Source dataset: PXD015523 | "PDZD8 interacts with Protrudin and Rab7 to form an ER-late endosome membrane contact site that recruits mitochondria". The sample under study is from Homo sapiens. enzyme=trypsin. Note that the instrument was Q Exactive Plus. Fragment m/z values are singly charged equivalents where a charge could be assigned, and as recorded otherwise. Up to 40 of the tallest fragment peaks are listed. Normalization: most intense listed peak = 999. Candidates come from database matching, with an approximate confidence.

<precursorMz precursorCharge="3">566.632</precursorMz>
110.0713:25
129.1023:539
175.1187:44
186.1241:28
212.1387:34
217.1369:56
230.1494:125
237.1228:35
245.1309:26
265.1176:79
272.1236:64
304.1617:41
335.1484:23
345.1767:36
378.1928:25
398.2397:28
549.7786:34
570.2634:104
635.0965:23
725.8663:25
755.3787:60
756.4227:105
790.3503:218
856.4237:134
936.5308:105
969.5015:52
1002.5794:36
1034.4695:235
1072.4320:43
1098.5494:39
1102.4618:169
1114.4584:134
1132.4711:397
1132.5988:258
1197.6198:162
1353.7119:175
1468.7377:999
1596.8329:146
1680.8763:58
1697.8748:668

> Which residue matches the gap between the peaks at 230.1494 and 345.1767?
The gap equals 115.0273 and corresponds to aspartate (D), which has a residue mass of 115.0269.

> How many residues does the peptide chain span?
The peptide is 15 residues long.

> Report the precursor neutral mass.
1696.874 Da, which is the difference m/z − 1.00728 multiplied by 3.

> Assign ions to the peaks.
[(175.1187, "y1"), (304.1617, "y2"), (570.2634, "y4"), (755.3787, "y6"), (378.1928, "y6 2+"), (856.4237, "y7"), (969.5015, "y8"), (1098.5494, "y9"), (549.7786, "y9 2+"), (1197.6198, "y10"), (1353.7119, "y12"), (1468.7377, "y13"), (1596.8329, "y14"), (230.1494, "b2"), (345.1767, "b3"), (725.8663, "y13-H2O 2+"), (212.1387, "b2-H2O"), (1697.8748, "precursor"), (186.1241, "internal GK"), (272.1236, "internal DGV"), (110.0713, "immonium H")]

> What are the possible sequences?
TKDGVVEITGKHEER - 99%

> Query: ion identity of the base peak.
The ion y13 accounts for m/z 1468.7377: the last 13 residues (DGVVEITGKHEER), charge 1+.